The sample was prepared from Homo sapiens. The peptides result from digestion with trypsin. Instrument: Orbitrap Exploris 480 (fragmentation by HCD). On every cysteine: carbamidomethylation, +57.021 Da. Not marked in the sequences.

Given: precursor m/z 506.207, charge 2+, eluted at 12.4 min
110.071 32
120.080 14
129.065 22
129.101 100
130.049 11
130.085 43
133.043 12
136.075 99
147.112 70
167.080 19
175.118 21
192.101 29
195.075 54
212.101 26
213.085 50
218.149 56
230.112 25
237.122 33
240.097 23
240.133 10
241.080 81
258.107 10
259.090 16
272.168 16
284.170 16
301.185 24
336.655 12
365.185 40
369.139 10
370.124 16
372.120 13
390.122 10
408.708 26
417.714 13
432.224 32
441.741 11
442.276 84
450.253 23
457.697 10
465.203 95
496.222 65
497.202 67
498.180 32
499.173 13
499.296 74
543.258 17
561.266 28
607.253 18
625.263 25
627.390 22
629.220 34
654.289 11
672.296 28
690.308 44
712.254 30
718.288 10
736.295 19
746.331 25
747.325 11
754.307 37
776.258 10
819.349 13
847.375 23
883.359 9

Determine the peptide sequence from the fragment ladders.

Precursor m/z 506.207, charge 2+, neutral mass 1010.399 Da.

Reading the y ions from the C-terminus, with water plus a proton (19.018) as the start:
y1 147.112: +128.094 = K
y2 218.149: +71.037 = A
y3 365.185: +147.036 = M(+15.99)
y4 496.222: +131.037 = M
y5 625.263: +129.041 = E
y6 754.307: +129.044 = E
Remaining mass between the last y ion and MH+: 257.10 = a gap, perhaps A + W, or C(+57.02) + P, or E + Q

Together the steps give [257.10]EEMM[Oxidation]AK, with each open stretch written as its mass.

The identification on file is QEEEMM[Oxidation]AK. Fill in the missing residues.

Gap 257.10 -> QE (257.101)
Total: 1010.405 Da calculated, 1010.399 Da from the precursor.

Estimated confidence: high
Peak labels:
- 129.101: y1-H2O+
- 130.085: y1-NH3+
- 147.112: y1+
- 218.149: y2+
- 230.112: a2+
- 240.097: b2-H2O+
- 241.080: b2-NH3+
- 258.107: b2+
- 301.185: y3-CH4SO+
- 365.185: y3+
- 369.139: b3-H2O+
- 370.124: b3-NH3+
- 432.224: y4-CH4SO+
- 496.222: y4+
- 497.202: prec-H2O++
- 498.180: b4-H2O+
- 561.266: y5-CH4SO+
- 607.253: y5-H2O+
- 625.263: y5+
- 629.220: b5-H2O+
- 690.308: y6-CH4SO+
- 736.295: y6-H2O+
- 754.307: y6+
- 776.258: b6-H2O+
- 819.349: y7-CH4SO+